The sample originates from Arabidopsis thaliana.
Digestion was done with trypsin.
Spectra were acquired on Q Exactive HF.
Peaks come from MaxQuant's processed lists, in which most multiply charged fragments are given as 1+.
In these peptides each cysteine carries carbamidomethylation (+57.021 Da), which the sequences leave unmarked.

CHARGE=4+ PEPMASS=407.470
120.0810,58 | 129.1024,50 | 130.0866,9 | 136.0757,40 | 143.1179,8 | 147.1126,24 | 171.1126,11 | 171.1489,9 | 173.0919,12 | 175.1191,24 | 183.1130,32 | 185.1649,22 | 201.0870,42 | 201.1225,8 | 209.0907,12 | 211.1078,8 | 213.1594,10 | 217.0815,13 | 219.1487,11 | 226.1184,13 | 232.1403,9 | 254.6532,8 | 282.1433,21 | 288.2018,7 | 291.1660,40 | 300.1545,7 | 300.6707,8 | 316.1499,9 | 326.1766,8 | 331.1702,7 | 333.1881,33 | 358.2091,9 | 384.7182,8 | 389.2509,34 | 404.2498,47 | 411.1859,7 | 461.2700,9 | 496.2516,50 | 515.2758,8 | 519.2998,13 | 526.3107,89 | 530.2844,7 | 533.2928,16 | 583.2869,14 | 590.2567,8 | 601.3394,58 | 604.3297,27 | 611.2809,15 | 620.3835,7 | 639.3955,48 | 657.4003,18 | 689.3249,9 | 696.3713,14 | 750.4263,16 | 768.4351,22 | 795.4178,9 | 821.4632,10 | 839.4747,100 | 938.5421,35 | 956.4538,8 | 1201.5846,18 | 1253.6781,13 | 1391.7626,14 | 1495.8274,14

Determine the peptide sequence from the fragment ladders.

Taking the precursor at m/z 407.470 with its charge of 4+, we get a neutral mass of 1625.851 Da.

Reading the y ions from the C-terminus, with water plus a proton (19.018) as the start:
y1 175.1191: +156.1013 = R
y2 288.2018: +113.0827 = L/I
y3 389.2509: +101.0491 = T
y4 526.3107: +137.0598 = H
y5 639.3955: +113.0848 = L/I
y6 768.4351: +129.0396 = E
y7 839.4747: +71.0396 = A
y8 938.5421: +99.0674 = V
y? 1253.6781: +315.1360 = a gap that fits E + W (order open)
y? 1495.8274: +242.1493 = a gap that fits K + N (order open)
Remainder from the last y ion to MH+: 131.03 = M

Series: b; read from: N-terminus; start: a proton (1.007):
b? 590.2567: +589.2494 = a stretch that the mass alone does not identify
b? 689.3249: +99.0682 = V

Given the precursor mass, the b ion at 590.2567 and the y ion at 1253.6781 break bonds that are 216.07 apart: a gap that fits D + T, or E + S (order open)

What the steps support is M<242.1493><216.07>VVAELHTLR; they leave the rest open. Each L may be isoleucine.

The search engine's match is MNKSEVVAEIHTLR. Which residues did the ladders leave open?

242.1493 Da is NK, whose residues add up to 242.138.
216.07 Da is SE, whose residues add up to 216.075.
Its calculated mass is 1625.856 Da, and the precursor gives 1625.851.

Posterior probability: 99%
Fragment ions: 175.1191: y1, 288.2018: y2, 389.2509: y3, 526.3107: y4, 639.3955: y5, 768.4351: y6, 384.7182: y6^2, 839.4747: y7, 938.5421: y8, 519.2998: y9^2, 1253.6781: y11, 461.2700: y12^3, 1495.8274: y13, 590.2567: b5, 689.3249: b6, 254.6532: y4-H2O^2, 750.4263: y6-H2O, 821.4632: y7-H2O, 282.1433: internal-VAE-H2O, 300.1545: internal-VAE, 316.1499: internal-SEV